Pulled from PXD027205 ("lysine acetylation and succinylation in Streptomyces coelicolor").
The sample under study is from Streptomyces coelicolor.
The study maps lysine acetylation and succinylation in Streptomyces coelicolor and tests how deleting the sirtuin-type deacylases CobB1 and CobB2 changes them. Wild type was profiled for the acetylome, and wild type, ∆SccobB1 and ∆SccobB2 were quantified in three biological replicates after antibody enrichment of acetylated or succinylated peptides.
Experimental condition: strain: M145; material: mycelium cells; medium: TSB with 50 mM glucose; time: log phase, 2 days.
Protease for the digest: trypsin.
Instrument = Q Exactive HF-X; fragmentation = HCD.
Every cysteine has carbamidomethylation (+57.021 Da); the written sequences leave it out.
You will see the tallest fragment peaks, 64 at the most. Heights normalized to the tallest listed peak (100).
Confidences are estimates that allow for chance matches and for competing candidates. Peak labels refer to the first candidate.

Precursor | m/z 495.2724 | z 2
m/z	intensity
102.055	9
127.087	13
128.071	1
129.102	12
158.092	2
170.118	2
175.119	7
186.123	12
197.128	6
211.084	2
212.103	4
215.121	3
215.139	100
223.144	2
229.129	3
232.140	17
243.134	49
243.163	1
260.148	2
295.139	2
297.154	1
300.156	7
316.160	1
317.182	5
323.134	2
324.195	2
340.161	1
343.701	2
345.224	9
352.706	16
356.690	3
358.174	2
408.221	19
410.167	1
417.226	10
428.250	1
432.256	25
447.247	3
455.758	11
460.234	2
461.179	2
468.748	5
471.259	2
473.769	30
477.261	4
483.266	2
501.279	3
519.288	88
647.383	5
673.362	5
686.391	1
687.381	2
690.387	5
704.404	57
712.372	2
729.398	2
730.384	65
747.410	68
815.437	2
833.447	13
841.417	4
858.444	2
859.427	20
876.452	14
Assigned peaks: 175.119 y1 +R, 232.140 y2 +G, 345.224 y3 +L, 432.256 y4 +S, 519.288 y5 +S, 260.148 y5++, 690.387 y6 +K(carb), 747.410 y7 +G, 876.452 y8 +E, 243.134 b2 +LE, 300.156 b3 +G, 471.259 b4 +K(carb), 158.092 y1-NH3, 501.279 y5-H2O, 673.362 y6-NH3, 729.398 y7-H2O, 730.384 y7-NH3, 858.444 y8-H2O, 859.427 y8-NH3, 215.139 a2, 229.129 internal GK(carb), 316.160 internal GK(carb)S, 340.161 internal EGK(carb)-H2O, 358.174 internal EGK(carb), 102.055 imm(E)
Proposed peptide: LEGK(carb)SSLGR - very likely, 90%
Elemental formula: C40H72N14O15; Matched intensity: 65%; Cleavages seen: 8 of 8; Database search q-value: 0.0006; Taxon: Streptomyces coelicolor; Neutral mass: 988.530 Da; Order taken from the database: none